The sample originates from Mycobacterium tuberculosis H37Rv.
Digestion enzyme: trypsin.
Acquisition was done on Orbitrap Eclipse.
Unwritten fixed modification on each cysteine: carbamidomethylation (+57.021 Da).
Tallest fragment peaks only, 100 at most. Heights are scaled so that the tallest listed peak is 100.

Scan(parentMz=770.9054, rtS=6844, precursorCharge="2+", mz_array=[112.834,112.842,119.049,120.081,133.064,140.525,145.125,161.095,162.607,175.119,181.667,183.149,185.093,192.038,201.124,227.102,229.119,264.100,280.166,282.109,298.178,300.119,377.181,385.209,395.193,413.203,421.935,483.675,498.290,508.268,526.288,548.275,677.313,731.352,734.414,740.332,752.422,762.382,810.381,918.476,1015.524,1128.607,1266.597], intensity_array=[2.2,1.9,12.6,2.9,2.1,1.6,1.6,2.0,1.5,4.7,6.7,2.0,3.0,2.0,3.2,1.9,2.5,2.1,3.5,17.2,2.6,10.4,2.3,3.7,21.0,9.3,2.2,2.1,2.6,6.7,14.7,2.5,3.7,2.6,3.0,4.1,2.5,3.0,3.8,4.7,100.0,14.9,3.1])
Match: DPSLLPGAIEEMLR - 90%
PTMs: none
Molecular formula: C67H113N17O22S
Precursor error: -0.3 ppm
Intensity explained: 74%
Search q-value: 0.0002
Precursor neutral mass: 1539.796 Da
Order not shown by the fragments: D1-S3, G7-L13
Fragment ions:
175.12 y1
185.09 a2
201.12 int SL
280.17 int PSL-18
282.11 b3-18
298.18 int PSL
300.12 b3
385.21 a4
395.19 b4-18
413.20 b4
498.29 a5
508.27 y9^2
526.29 b5
762.38 p-17^2
918.48 y8
1015.52 y9
1128.61 y10